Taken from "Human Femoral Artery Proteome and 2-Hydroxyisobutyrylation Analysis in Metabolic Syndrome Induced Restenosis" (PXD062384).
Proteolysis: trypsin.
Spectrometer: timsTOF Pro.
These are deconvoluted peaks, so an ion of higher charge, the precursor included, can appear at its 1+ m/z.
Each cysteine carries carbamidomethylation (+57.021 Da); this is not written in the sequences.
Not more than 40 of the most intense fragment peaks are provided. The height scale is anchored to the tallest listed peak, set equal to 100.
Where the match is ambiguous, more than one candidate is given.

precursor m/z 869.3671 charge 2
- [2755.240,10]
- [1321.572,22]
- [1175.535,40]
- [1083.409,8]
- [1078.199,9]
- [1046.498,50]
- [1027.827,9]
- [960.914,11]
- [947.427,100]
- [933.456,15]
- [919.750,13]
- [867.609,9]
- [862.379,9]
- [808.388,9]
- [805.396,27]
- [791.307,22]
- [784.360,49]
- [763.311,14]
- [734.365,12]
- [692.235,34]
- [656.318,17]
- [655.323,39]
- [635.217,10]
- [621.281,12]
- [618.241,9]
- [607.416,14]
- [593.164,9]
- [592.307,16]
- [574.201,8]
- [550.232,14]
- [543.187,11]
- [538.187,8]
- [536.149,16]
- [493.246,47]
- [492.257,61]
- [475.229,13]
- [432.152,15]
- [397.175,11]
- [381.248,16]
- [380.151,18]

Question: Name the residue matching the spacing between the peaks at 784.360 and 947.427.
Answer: Observed difference: 163.067. Matching residue: tyrosine (Y). Residue mass: 163.063.

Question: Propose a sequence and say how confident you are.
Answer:
1. GVDCMEVYEYPGYR | very high

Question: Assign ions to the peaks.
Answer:
m/z 432.15: b4
m/z 475.23: y4-17
m/z 492.26: y4
m/z 536.15: internal DCME
m/z 655.32: y5
m/z 692.24: b6
m/z 763.31: a7
m/z 784.36: y6
m/z 791.31: b7
m/z 947.43: y7
m/z 1046.50: y8
m/z 1083.41: b9
m/z 1175.54: y9